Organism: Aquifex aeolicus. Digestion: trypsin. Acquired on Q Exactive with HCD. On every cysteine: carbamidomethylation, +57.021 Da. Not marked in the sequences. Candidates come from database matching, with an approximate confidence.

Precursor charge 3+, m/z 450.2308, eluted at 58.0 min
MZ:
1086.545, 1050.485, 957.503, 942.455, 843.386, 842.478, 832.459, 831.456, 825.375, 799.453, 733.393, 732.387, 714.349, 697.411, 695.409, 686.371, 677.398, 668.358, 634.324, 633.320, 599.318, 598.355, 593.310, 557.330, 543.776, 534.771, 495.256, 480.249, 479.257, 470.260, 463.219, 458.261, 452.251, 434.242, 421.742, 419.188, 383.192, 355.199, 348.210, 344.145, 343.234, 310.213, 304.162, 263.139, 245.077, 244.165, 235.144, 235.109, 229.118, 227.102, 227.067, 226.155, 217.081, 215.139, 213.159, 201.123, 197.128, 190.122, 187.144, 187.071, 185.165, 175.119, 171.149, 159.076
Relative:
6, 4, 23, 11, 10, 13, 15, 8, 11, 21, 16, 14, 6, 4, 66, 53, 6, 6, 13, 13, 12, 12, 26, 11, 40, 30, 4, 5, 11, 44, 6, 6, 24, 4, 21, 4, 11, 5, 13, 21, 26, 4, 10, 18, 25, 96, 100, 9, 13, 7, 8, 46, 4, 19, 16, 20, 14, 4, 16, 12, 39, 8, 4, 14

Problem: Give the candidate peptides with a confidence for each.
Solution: YVEDFPKPEPK
Probability: 0.99

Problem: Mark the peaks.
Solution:
internal-VE-CO: 201.123
internal-ED-CO: 217.081
y2-H2O: 226.155
internal-ED-H2O: 227.067
internal-PE: 227.102
internal-VE: 229.118
a2: 235.144
y2: 244.165
internal-ED: 245.077
b2: 263.139
internal-VED: 344.145
y6^2: 348.210
y3-H2O: 355.199
y7^2: 421.742
y4-H2O: 452.251
y4: 470.260
y8^2: 479.257
y9-H2O^2: 534.771
y9^2: 543.776
y10^2: 593.310
y5: 598.355
y6-H2O: 677.398
y6: 695.409
y7: 842.478
y8: 957.503
y9: 1086.545

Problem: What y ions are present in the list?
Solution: y2, y4, y5, y6, y7, y8, y9 and y10.

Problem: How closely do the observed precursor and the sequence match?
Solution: Calculation gives m/z 450.2310, hence an error of -0.4 ppm.

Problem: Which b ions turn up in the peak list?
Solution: b2.